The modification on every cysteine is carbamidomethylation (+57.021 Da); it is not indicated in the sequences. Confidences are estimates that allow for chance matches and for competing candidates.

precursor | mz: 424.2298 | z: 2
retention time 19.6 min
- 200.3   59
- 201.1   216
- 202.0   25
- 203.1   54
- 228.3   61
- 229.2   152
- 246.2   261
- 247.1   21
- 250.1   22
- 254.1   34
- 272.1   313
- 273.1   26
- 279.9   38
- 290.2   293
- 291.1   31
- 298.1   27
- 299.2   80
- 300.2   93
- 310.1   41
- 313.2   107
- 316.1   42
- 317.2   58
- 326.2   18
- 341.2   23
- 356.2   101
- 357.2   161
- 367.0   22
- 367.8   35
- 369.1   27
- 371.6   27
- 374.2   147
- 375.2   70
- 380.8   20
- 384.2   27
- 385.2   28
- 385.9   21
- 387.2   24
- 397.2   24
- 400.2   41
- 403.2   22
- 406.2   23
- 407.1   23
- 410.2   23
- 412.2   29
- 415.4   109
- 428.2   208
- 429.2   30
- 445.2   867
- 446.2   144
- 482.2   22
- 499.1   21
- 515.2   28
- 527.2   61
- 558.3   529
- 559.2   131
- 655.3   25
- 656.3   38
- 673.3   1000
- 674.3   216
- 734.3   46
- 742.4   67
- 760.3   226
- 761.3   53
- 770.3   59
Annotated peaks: 246.2 y2 +VK; 374.2 y3 +Q; 445.2 y4 +A; 558.3 y5 +I; 673.3 y6 +D; 760.3 y7 +S; 290.2 b3 +SSD; 403.2 b4 +I; 229.2 y2-NH3; 356.2 y3-H2O; 357.2 y3-NH3; 428.2 y4-NH3; 655.3 y6-H2O; 656.3 y6-NH3; 742.4 y7-H2O; 272.1 b3-H2O; 385.2 b4-H2O; 415.4 parent-H2O 2+; 429.2 y4-NH3 isotope; 446.2 y4 isotope; 559.2 y5 isotope; 674.3 y6 isotope; 761.3 y7 isotope
Leading candidate: SSDIAQVK (0.99)
PTMs: none
Elemental formula: C35H62N10O14
Calculated monoisotopic mass: 846.4447 Da
Error: +0.4 ppm
Explained intensity: 75%
Bonds covered: 6 of 7
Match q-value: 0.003
Protein match: Uncharacterized lipoprotein YcdA (ycdA, O34538)
Protein positions: 39-46
Order not shown by the fragments: V7-K8

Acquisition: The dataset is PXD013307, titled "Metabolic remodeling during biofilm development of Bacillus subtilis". Taxon: Bacillus subtilis subsp. subtilis NCIB 3610 = ATCC 6051 = DSM 10. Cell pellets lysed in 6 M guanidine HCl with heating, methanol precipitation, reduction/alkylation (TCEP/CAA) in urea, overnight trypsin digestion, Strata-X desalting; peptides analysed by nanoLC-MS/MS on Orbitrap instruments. Experimental condition: strain: NCIB 3610; material: pellicle biofilm cells; time: 28 h. The digesting enzyme was trypsin. Fragmented by HCD. MS2 resolution: low (0.5 m/z tolerance).